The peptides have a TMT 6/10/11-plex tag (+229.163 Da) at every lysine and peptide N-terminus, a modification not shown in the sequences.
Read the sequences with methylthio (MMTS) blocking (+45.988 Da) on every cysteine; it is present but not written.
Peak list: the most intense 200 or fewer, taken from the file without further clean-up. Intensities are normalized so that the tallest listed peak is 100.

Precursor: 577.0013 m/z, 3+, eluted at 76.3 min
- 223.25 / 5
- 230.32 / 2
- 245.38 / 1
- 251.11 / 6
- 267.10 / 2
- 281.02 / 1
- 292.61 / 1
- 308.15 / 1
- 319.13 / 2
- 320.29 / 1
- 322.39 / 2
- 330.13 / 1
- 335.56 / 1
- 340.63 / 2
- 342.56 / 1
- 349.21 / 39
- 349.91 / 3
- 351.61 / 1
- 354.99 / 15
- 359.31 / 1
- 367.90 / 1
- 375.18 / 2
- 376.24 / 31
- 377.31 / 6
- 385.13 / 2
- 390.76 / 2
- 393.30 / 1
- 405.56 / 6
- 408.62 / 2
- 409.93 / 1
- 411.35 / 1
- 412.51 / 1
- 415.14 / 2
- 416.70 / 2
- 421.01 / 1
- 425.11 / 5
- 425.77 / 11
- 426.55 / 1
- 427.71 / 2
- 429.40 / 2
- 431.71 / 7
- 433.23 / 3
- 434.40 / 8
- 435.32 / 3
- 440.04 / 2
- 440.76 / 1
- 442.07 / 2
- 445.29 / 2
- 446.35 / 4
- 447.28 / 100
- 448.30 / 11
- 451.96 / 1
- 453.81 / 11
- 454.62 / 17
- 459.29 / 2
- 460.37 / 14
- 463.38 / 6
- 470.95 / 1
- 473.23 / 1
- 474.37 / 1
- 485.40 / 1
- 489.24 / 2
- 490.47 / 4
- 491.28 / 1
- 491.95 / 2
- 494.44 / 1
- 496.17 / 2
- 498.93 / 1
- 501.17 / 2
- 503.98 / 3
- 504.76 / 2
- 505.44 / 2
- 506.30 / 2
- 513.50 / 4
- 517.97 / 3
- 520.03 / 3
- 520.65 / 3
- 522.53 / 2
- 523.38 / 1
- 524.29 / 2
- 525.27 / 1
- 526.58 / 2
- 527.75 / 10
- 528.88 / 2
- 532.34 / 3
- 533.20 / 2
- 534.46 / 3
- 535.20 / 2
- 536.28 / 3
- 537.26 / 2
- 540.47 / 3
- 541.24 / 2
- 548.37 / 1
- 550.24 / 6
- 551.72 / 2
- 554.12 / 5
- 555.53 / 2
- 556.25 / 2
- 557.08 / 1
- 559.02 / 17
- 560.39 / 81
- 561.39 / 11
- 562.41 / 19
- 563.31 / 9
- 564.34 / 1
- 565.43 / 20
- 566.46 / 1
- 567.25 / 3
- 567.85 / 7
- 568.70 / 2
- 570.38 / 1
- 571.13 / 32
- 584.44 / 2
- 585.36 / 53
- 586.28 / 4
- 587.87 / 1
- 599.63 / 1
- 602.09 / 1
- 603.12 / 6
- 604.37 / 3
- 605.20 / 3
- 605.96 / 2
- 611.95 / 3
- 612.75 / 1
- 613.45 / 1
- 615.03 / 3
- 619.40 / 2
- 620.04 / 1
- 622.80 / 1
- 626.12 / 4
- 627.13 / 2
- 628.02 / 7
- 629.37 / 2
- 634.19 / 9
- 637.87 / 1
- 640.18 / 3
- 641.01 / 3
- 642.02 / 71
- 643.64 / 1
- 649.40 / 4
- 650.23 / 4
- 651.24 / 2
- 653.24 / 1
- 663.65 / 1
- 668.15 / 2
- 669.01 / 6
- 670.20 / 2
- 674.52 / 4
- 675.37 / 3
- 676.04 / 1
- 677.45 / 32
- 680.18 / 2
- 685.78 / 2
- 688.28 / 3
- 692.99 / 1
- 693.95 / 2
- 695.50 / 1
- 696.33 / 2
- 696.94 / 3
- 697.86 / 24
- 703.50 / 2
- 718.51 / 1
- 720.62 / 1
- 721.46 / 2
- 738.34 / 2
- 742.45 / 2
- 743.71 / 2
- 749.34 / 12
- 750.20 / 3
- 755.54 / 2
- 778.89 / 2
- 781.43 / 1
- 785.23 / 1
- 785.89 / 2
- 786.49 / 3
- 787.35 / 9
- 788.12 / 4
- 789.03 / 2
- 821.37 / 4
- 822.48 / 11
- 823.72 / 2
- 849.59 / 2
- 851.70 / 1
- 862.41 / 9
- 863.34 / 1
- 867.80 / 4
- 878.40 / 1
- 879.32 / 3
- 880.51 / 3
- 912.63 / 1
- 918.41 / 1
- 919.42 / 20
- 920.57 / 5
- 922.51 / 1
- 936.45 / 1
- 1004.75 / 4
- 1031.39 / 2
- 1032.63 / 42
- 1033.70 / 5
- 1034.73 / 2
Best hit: DGVCVLGLHLAK
Assignment confidence: secure, 99%
Elemental formula: C71[13C]8H135N17[15N]2O19S2; Calculated mass: 1727.9832 Da; Precursor mass error: -0.7 ppm; Matched intensity: 52%; Protein: Nucleoporin NUP188 (NUP188, Q5SRE5); Location: 1280-1291; Order taken from the database: D1-C4
Ion assignments: [(447.28, "y2"), (560.39, "y3"), (642.02, "b10 2+"), (585.36, "b9 2+"), (1032.63, "b8"), (349.21, "y4 2+"), (677.45, "b11 2+"), (571.13, "parent-H2O 3+"), (376.24, "y1"), (919.42, "b7"), (460.37, "b7 2+"), (749.34, "b5"), (448.30, "y2 13C"), (425.77, "y6-NH3 2+ or y6-H2O 2+"), (561.39, "y3 13C"), (862.41, "b6"), (377.31, "y1 13C"), (1033.70, "b8 13C"), (920.57, "b7 13C"), (650.23, "b4"), (750.20, "b5 13C"), (651.24, "b4 13C"), (863.34, "b6 13C")]

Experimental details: The sample comes from Homo sapiens. The study builds a cell-free 3D model of myxoid liposarcoma by decellularising patient-derived xenograft tumours grown in nude mice. Mass spectrometry characterised the protein composition of the scaffolds (four replicates), which were then repopulated with sarcoma cells with or without FUS::DDIT3 expression and studied by RNA sequencing. Digestion was done with trypsin. Instrument = Orbitrap Fusion; fragmentation = CID. The fragment scans are low resolution (about ±0.5 m/z).